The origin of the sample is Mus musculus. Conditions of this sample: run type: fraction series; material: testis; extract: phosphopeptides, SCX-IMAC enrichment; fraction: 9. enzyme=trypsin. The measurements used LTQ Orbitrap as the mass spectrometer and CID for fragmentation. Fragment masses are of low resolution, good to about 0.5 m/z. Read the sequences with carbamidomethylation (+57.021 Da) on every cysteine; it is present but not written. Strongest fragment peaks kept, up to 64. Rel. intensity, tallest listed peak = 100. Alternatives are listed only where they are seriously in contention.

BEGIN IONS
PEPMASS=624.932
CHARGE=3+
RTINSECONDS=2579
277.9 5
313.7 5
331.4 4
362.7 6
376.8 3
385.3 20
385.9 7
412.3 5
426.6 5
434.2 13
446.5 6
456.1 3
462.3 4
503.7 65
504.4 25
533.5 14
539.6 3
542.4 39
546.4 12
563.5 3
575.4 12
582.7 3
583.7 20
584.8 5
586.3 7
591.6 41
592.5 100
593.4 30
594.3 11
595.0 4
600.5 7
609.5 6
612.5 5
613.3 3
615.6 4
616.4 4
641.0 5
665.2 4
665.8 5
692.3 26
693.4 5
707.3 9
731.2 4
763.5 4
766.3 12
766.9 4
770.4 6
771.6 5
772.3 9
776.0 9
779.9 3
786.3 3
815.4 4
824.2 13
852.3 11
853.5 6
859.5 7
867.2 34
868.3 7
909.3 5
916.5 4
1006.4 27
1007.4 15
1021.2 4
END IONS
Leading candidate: KPWS[Phospho]QCPGCVFDSPK - confident, 99%
Mods: phosphorylation on S4; Share of listed intensity explained: 64%; Bond coverage: 6 of 14; Organism: Mus musculus; Stretches of unproven order: K1-W3, S4-Q5, V10-K15
Assignments: 592.5 is prec-H3PO4+++, 503.7 is y9++, 591.6 is b9++ or b10-H3PO4++, 542.4 is b9-H3PO4++, 867.2 is b6, 1006.4 is y9, 692.3 is y6, 385.3 is b6-H3PO4++, 583.7 is y10++, 1007.4 is y9 iso1, 434.2 is b6++ or b7-H3PO4++, 824.2 is y13++ or y14-H3PO4++, 766.3 is b13-H3PO4++, 852.3 is y7, 707.3 is b5, 868.3 is b6 iso1, 426.6 is y7++, 909.3 is y8, 693.4 is y6 iso1, 412.3 is b3, 462.3 is b8-H3PO4++, 1021.2 is b8, 731.2 is y12++, 665.2 is b11-H3PO4++